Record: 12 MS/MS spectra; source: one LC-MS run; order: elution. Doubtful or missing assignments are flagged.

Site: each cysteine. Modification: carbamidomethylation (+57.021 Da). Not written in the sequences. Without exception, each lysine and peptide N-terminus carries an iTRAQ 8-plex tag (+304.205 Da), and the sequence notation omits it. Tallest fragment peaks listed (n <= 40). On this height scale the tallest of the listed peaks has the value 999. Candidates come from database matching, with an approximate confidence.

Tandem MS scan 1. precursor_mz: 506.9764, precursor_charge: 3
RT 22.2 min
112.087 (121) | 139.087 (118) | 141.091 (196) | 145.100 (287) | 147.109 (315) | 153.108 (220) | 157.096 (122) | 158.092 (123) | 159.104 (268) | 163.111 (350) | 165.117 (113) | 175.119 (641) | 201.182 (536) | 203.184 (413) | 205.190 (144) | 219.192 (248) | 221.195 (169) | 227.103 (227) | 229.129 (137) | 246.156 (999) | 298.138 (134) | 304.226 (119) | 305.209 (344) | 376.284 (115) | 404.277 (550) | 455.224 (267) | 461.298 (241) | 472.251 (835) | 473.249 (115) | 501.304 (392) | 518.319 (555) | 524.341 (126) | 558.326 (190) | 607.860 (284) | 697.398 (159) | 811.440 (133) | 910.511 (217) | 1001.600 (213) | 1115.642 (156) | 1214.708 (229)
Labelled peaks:
175.119,y1 +R
246.156,y2 +A
472.251,y4 +PE
1001.600,y6 +PK
501.304,y6 2+
1115.642,y7 +N
558.326,y7 2+
404.277,b1 +V
518.319,b2 +N
524.341,b4 2+ +PK
158.092,y1-NH3
229.129,y2-NH3
455.224,y4-NH3
376.284,a1
227.103,int. PE
298.138,int. PEA
112.087,imm. R-NH3
Likeliest peptide: VNPKPEAR (confidence 0.99)

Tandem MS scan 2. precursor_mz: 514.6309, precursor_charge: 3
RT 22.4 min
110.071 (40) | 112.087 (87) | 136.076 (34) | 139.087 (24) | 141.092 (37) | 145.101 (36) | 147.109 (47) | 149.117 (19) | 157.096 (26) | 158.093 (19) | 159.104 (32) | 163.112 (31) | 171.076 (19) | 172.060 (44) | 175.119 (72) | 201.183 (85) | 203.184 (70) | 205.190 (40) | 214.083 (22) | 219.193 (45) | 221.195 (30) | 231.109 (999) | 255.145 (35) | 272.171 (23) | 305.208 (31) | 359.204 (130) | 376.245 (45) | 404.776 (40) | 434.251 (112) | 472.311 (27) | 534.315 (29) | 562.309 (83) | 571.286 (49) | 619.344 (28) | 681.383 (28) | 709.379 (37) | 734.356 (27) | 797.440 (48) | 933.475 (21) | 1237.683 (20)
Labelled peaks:
175.119,y1 +R
272.171,y2 +P
359.204,y3 +S
571.286,y5 +PD
734.356,y6 +Y
376.245,b1 +A
404.776,b2 2+ +K
158.093,y1-NH3
255.145,y2-NH3
112.087,imm. R-NH3
136.076,imm. Y
Likeliest peptide: AKYPDSPR (confidence 0.99)

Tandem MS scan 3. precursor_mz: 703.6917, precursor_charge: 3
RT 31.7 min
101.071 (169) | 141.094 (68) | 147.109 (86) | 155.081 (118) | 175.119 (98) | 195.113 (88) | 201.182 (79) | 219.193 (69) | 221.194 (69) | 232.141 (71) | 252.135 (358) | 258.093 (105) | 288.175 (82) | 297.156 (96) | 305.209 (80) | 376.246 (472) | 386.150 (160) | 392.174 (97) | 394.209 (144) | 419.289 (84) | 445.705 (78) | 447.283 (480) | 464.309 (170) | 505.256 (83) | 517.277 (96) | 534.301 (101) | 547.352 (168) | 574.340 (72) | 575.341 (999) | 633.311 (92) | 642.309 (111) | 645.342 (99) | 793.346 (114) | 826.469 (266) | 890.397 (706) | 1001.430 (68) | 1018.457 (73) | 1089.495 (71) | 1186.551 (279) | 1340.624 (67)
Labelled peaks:
175.119,y1 +R
232.141,y2 +G
392.174,y3 +C
505.256,y4 +L
633.311,y5 +Q
793.346,y6 +C
890.397,y7 +P
445.705,y7 2+
1018.457,y8 +Q
1089.495,y9 +A
1186.551,y10 +P
642.309,y11 2+ +P
1340.624,y12 +G
376.246,b1 +A
447.283,b2 +A
575.341,b3 +Q
826.469,b6 +PPG
1001.430,y8-NH3
419.289,a2
547.352,a3
155.081,int. PG
195.113,int. PP
252.135,int. PPG
258.093,int. PC
297.156,int. AQP
386.150,int. QPC
394.209,int. AQPP
517.277,int. PPGPPA
101.071,imm. Q
Likeliest peptide: AAQPPGPPAQPCQLCGR (confidence 0.99)

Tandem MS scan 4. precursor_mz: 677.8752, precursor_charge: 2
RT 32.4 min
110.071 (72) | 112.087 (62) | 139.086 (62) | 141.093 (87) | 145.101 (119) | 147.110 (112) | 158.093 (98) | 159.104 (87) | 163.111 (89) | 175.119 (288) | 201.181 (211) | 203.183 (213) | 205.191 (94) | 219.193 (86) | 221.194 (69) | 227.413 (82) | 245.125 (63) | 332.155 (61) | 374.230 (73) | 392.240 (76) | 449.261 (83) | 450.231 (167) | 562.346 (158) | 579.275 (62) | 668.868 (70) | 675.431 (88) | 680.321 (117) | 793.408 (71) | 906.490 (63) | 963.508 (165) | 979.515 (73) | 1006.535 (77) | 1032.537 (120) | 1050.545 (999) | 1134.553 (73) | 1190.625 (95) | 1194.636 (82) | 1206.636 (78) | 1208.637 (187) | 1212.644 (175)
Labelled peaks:
175.119,y1 +R
450.231,y4 +TSS
579.275,y5 +E
680.321,y6 +T
793.408,y7 +L
906.490,y8 +L
963.508,y9 +G
392.240,b1 +S
449.261,b2 +G
562.346,b3 +L
675.431,b4 +L
158.093,y1-NH3
245.125,y2-NH3
332.155,y3-NH3
668.868,prec-H2O 2+
112.087,imm. R-NH3
Likeliest peptide: SGLLTETSSR (confidence 0.99)

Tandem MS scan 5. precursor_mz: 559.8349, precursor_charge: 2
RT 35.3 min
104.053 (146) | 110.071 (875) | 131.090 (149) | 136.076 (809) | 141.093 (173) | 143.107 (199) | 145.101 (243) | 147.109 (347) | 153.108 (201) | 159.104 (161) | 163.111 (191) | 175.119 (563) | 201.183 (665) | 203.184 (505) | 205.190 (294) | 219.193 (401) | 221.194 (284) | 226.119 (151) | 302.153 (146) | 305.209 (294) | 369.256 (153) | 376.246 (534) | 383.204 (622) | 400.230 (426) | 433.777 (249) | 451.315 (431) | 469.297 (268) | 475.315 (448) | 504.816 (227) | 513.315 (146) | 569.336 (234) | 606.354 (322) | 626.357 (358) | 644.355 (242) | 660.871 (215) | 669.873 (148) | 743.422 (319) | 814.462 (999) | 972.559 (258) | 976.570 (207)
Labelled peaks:
175.119,y1 +R
400.230,y4 +PGA
513.315,y5 +L
644.355,y6 +M
743.422,y7 +V
376.246,b1 +A
475.315,b2 +V
606.354,b3 +M
383.204,y4-NH3
226.119,int. PGA
104.053,imm. M
Likeliest peptide: AVMLPGAR (confidence 0.98)

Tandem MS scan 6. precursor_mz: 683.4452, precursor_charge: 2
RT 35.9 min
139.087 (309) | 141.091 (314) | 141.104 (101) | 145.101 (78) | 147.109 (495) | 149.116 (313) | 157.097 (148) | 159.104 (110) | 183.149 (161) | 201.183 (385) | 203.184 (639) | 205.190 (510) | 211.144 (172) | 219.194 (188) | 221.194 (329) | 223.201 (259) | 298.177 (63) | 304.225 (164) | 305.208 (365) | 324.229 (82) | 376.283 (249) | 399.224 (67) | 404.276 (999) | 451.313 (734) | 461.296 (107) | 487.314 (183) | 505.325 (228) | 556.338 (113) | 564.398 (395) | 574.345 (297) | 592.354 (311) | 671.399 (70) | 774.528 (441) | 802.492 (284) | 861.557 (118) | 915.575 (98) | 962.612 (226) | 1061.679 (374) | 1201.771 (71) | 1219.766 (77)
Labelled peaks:
451.313,y1 +K
564.398,y2 +I
774.528,y4 +PI
861.557,y5 +S
962.612,y6 +T
404.276,b1 +V
505.325,b2 +T
592.354,b3 +S
802.492,b5 +PI
915.575,b6 +I
487.314,b2-H2O
574.345,b3-H2O
671.399,b4-H2O
376.283,a1
183.149,int. PI-CO
211.144,int. PI
305.208,tag ion
Likeliest peptide: VTSPIIK (confidence 0.65); VTSPLLK (confidence 0.35)
I/L variants: identical fragment masses.

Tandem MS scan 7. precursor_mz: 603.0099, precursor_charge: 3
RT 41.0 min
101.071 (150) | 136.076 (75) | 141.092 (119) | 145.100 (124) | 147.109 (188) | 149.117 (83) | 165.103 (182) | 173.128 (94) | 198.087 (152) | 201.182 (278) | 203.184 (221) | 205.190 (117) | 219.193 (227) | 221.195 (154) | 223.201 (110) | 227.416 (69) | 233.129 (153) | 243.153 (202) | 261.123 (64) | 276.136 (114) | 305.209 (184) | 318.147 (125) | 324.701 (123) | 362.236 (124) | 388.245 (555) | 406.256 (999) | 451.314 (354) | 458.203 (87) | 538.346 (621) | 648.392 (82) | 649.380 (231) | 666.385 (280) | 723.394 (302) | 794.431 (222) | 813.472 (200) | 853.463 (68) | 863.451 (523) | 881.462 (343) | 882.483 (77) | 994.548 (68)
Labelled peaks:
451.314,y1 +K
538.346,y2 +S
813.472,y4 +FQ
406.256,b1 +T
723.394,b4 +PYG
794.431,b5 +A
881.462,b6 +S
994.548,b7 +I
648.392,y3-H2O
649.380,y3-NH3
324.701,y3-H2O 2+
863.451,b6-H2O
853.463,a6
233.129,int. PY-CO
261.123,int. PY
101.071,imm. Q
136.076,imm. Y
305.209,tag ion
Likeliest peptide: TPYGASIFQSK (confidence 0.99)

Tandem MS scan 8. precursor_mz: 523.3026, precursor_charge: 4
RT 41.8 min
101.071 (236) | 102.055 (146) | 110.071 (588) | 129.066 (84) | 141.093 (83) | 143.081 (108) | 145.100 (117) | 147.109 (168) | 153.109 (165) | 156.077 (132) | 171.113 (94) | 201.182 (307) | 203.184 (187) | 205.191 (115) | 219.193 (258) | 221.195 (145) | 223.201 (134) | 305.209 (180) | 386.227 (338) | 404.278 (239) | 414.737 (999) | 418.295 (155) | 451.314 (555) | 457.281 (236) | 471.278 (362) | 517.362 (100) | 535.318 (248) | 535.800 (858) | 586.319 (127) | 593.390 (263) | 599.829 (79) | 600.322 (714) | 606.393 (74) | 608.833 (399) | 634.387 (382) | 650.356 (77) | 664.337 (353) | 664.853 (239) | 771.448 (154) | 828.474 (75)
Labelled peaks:
451.314,y1 +K
593.390,y3 +AA
404.278,b1 +V
535.318,b2 +M
634.387,b3 +V
771.448,b4 +H
386.227,b4 2+
828.474,b5 +G
414.737,b5 2+
471.278,b6 2+ +L
535.800,b7 2+ +E
600.322,b8 2+ +E
606.393,a3
143.081,int. AA
171.113,int. GL
101.071,imm. Q
102.055,imm. E
110.071,imm. H
305.209,tag ion
Likeliest peptide: VMVHGLEEQVAAAK (confidence 0.99)

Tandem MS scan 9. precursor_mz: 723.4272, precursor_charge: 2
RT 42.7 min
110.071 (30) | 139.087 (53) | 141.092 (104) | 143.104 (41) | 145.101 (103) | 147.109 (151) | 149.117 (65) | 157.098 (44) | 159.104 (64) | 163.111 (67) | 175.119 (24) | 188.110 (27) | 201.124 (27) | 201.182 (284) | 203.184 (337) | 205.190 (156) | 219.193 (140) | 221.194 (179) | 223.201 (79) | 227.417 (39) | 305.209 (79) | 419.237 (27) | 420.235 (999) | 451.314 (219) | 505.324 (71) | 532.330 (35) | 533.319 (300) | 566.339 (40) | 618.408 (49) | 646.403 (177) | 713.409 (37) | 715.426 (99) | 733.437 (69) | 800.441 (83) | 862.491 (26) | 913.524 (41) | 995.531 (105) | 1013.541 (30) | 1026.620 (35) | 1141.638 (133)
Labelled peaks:
451.314,y1 +K
566.339,y2 +D
713.409,y3 +F
800.441,y4 +S
913.524,y5 +L
420.235,b1 +D
533.319,b2 +I
646.403,b3 +L
733.437,b4 +S
995.531,b6 +FD
715.426,b4-H2O
862.491,b5-H2O
505.324,a2
618.408,a3
305.209,tag ion
Likeliest peptide: DILSFDK (confidence 0.99)

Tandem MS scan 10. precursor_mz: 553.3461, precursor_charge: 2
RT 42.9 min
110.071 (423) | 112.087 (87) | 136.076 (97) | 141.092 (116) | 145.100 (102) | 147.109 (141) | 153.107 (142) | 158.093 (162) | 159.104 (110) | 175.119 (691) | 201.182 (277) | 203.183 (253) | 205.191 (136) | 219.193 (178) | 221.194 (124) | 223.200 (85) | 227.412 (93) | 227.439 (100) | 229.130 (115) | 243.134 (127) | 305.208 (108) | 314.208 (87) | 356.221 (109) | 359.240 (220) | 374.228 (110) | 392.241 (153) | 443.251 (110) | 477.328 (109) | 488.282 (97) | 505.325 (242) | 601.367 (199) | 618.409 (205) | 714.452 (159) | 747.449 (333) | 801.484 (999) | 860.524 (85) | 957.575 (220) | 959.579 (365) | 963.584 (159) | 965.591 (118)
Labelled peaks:
175.119,y1 +R
359.240,y3 +LA
488.282,y4 +E
601.367,y5 +L
714.452,y6 +L
392.241,b1 +S
505.325,b2 +L
618.409,b3 +L
747.449,b4 +E
860.524,b5 +L
158.093,y1-NH3
229.130,y2-NH3
477.328,a2
112.087,imm. R-NH3
Likeliest peptide: SLLELAR (confidence 0.99)

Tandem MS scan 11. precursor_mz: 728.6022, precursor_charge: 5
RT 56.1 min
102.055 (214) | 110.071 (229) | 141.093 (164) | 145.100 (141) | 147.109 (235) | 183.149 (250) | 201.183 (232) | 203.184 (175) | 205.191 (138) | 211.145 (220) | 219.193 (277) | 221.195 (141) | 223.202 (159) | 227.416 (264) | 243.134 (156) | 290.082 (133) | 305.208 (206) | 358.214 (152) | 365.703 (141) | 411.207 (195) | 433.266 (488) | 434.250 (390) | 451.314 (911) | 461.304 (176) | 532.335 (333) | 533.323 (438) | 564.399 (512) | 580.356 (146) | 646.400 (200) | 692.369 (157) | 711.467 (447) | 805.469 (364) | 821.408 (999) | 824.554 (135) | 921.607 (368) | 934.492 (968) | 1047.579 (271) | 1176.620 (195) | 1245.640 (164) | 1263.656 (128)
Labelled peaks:
451.314,y1 +K
580.356,y2 +E
805.469,y4 +PQ
434.250,b1 +E
533.323,b2 +V
646.400,b3 +I
102.055,imm. E
110.071,imm. H
305.208,tag ion
Likeliest peptide: EVITSDELMAHLGDCLLSIKPQEK (confidence 0.90)
Taxon: Capra hircus
Likely also present: QVCEIIESPLFLK [z=3] - b2 532.335, y2 564.399, b3 692.369, y3 711.467, b4 821.408, b5 934.492, b7 1176.620

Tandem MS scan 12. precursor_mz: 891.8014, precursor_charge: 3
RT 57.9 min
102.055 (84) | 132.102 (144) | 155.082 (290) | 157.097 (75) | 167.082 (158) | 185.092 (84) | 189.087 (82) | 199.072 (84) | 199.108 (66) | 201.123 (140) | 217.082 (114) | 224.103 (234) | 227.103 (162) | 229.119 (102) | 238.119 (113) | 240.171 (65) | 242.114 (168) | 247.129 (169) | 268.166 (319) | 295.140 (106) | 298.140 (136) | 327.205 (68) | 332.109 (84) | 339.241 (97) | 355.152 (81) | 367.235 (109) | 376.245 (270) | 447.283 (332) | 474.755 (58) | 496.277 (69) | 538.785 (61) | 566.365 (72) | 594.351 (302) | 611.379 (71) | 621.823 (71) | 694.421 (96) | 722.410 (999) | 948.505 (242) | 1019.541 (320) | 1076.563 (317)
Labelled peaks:
132.102,y1 +L
247.129,y2 +D
376.245,b1 +A
447.283,b2 +A
594.351,b3 +F
722.410,b4 +Q
948.505,b6 +PE
1019.541,b7 +A
1076.563,b8 +G
229.119,y2-H2O
566.365,a3
155.082,int. GP
157.097,int. PS-CO
167.082,int. PS-H2O
185.092,int. PS
189.087,int. ES-CO
199.072,int. ES-H2O
199.108,int. PE-CO
201.123,int. LS
217.082,int. ES
224.103,int. GPS-H2O
227.103,int. PE
242.114,int. GPS
268.166,int. PGL
298.140,int. PEA
332.109,int. SED
367.235,int. PGLV
496.277,int. PGLVE
102.055,imm. E
Likeliest peptide: AAFQPEAGPSALALSPGLVESEDL (confidence 0.90)
Taxon: Capra hircus

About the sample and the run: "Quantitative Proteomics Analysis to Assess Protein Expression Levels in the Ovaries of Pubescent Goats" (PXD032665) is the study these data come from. The origin of the sample is Capra hircus. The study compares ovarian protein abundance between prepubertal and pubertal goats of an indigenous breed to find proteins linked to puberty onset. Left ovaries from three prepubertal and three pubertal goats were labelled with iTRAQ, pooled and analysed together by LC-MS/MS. The sample: strain: Anhui white goat; material: ovary; itraq mix: prepubertal and pubertal ovaries. The digestion used trypsin. The instrument in this experiment was Q Exactive HF.